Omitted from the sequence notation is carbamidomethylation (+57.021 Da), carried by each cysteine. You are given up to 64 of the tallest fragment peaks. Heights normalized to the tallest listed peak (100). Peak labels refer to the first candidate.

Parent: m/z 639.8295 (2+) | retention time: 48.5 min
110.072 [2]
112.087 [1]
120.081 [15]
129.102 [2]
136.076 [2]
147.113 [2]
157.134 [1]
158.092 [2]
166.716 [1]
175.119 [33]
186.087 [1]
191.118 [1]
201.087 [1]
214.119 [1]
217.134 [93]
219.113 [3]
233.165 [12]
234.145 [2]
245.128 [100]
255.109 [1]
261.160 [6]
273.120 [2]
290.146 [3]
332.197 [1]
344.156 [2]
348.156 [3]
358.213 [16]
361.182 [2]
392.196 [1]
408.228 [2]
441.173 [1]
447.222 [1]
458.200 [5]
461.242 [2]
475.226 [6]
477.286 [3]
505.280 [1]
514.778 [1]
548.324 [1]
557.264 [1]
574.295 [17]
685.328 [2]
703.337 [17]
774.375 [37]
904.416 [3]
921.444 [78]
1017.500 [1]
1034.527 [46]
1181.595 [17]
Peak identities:
y1 +R 175.119
y2 +D 290.146
y3 +A 361.182
y4 +N 475.226
y5 +V 574.295
y6 +E 703.337
y7 +A 774.375
y8 +F 921.444
y9 +I 1034.527
y10 +F 1181.595
b2 +PF 245.128
b3 +I 358.213
b4 +F 505.280
y1-NH3 158.092
y2-NH3 273.120
y3-NH3 344.156
y4-NH3 458.200
y5-NH3 557.264
y6-H2O 685.328
y8-NH3 904.416
y9-NH3 1017.500
a2 217.134
a4 477.286
int(NA) 186.087
int(FA-CO) 191.118
int(AE) 201.087
int(VN) 214.119
int(FA) 219.113
int(FI-CO) 233.165
int(FI) 261.160
int(IFA) 332.197
int(FAE) 348.156
int(FIF) 408.228
int(FAEV) 447.222
int(IFAE) 461.242
immonium R-NH3 112.087
immonium F 120.081
Best hit: PFIFAEVNADR, 99%
Modifications: none
Precursor mass error: +3.1 ppm
Protein: Protein-glutamine gamma-glutamyltransferase E (TGM3, Q08188)
Residues: 387-397
Taxon: Homo sapiens
Order not shown by the fragments: none

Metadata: Source species: Homo sapiens. Sample conditions: clinical group: histologically normal; time: adult; material: esophagus; extract: basic reversed-phase peptide fractionation; method: basic reversed-phase fractionation, LTQ Orbitrap Velos; fraction: 16. Fragmentation mode: HCD.